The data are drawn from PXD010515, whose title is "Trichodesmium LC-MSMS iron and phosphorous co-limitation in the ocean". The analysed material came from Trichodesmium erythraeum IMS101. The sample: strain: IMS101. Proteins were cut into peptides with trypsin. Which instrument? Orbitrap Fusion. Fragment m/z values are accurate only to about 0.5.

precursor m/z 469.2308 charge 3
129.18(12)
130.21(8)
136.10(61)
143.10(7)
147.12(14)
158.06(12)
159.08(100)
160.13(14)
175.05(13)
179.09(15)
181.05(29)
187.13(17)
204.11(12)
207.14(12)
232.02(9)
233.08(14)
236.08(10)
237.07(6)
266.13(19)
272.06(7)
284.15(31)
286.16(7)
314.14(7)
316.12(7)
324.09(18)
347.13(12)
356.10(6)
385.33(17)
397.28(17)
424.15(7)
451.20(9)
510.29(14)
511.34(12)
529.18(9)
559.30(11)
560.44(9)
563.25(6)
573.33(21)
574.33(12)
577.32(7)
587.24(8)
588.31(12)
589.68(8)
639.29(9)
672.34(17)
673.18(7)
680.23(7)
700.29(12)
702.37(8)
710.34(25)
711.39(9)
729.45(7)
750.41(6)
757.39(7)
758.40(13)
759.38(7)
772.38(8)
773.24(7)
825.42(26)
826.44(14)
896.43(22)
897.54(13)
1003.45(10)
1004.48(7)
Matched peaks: 147.12 y(1) +K | 284.15 y(2) +H | 397.28 y(3) +I | 510.29 y(4) +L | 639.29 y(5) +E | 710.34 y(6) +A | 825.42 y(7) +D | 187.13 b(2) +SV | 266.13 y(2)-18 | 563.25 b(5)-18 | 159.08 a(2) | 896.43 y(8) or b(8) | 136.10 imm Y | 711.39 y(6) isotope | 826.44 y(7) isotope
Peptide call: SVYC(cam)ADAELIHK - 99%
PTMs: carbamidomethylation on C4
Chemical formula: C61H96N16O20S
Calculated monoisotopic mass: 1404.6708 Da
Matched intensity: 43%
Cleavages seen: 8 of 11
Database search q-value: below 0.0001
Source protein: Glycosyl transferase, group 1 (Tery_1360, Q116A2)
Species: Trichodesmium erythraeum
Precursor neutral mass: 1404.671 Da
Stretches of unproven order: S1-V2, Y3-A5